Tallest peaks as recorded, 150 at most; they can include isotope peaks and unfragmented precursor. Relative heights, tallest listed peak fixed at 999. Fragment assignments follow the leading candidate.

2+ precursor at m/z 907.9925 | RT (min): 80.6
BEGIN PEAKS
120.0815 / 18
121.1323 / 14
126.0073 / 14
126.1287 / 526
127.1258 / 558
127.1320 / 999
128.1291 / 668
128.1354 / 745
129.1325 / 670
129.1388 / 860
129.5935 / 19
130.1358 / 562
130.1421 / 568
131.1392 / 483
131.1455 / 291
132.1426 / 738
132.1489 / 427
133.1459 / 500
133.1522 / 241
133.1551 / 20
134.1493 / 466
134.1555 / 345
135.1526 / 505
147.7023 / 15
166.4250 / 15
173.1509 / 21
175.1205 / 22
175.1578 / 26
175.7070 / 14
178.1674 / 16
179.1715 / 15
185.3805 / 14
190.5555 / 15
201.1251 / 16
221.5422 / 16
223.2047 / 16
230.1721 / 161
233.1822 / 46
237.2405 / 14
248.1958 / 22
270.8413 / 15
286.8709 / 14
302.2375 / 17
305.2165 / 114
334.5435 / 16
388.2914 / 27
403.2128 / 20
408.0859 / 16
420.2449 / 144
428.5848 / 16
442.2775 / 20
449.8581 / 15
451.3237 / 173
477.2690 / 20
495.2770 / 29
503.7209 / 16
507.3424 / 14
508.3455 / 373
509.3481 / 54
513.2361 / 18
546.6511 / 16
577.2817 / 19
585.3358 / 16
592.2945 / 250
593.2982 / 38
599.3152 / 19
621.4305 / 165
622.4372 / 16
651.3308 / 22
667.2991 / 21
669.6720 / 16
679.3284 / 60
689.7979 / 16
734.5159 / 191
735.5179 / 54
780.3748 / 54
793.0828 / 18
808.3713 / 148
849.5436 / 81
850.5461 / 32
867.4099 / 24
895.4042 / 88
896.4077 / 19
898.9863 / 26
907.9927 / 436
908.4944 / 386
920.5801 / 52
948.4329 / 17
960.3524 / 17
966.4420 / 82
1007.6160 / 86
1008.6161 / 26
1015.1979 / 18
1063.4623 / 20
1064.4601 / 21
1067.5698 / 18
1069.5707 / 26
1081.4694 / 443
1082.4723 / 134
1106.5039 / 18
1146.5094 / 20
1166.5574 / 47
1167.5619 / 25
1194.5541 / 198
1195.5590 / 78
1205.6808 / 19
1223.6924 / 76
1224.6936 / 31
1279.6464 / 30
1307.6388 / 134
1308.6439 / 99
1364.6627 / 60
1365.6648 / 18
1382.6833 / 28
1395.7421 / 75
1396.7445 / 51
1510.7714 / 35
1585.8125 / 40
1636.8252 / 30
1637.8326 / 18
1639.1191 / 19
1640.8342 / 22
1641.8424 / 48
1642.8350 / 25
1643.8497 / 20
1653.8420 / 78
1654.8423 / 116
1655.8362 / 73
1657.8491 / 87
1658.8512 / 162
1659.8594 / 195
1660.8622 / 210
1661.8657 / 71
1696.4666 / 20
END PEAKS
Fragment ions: 451.3237 [y1] | 508.3455 [y2] | 621.4305 [y3] | 734.5159 [y4] | 849.5436 [y5] | 920.5801 [y6] | 1007.6160 [y7] | 1223.6924 [y9] | 1395.7421 [y11] | 420.2449 [b1] | 477.2690 [b2] | 592.2945 [b3] | 679.3284 [b4] | 808.3713 [b5] | 895.4042 [b6] | 966.4420 [b7] | 1081.4694 [b8] | 1194.5541 [b9] | 1307.6388 [b10] | 1364.6627 [b11] | 1205.6808 [y9-H2O] | 948.4329 [b7-H2O] | 1063.4623 [b8-H2O] | 651.3308 [a4] | 780.3748 [a5] | 867.4099 [a6] | 1166.5574 [a9] | 1279.6464 [a10] | 898.9863 [precursor-H2O 2+] | 907.9927 [precursor 2+] | 305.2165 [intact tag] | 126.1287 [reporter ion] | 127.1258 [reporter ion] | 127.1320 [reporter ion] | 128.1291 [reporter ion] | 128.1354 [reporter ion] | 129.1325 [reporter ion] | 129.1388 [reporter ion] | 130.1358 [reporter ion] | 130.1421 [reporter ion] | 131.1392 [reporter ion] | 131.1455 [reporter ion] | 132.1426 [reporter ion] | 132.1489 [reporter ion] | 133.1459 [reporter ion] | 133.1522 [reporter ion] | 133.1551 [reporter ion] | 134.1493 [reporter ion] | 134.1555 [reporter ion] | 135.1526 [reporter ion] | 509.3481 [y2 iso1] | 593.2982 [b3 iso1] | 622.4372 [y3 iso1] | 735.5179 [y4 iso1] | 850.5461 [y5 iso1] | 896.4077 [b6 iso1] | 908.4944 [precursor 2+ iso1] | 1008.6161 [y7 iso1] | 1064.4601 [b8-H2O iso1] | 1082.4723 [b8 iso1] | 1167.5619 [a9 iso1] | 1195.5590 [b9 iso1] | 1224.6936 [y9 iso1] | 1308.6439 [b10 iso1] | 1365.6648 [b11 iso1] | 1396.7445 [y11 iso1]
Proposed peptide: (+304.21)-DGDSESADLLGK(+304.21)
Probability correct: 99%
Precursor mass error: +8.2 ppm
Matched intensity: 87%
Bonds covered: 11 of 11
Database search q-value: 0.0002
Protein match: Neuropilin-2 (Nrp2, O35375)
Position in protein: 92-103
Protein's organism: Mus musculus
Precursor neutral mass: 1813.970 Da
Order not shown by the fragments: none

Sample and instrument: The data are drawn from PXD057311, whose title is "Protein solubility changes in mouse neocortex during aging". Sample organism: Mus musculus. Sample details: run type: fraction series; material: neocortex; fraction: basic pH fraction 42. Protease: trypsin. MS2 spectra: HCD, acquired on Orbitrap Exploris 480.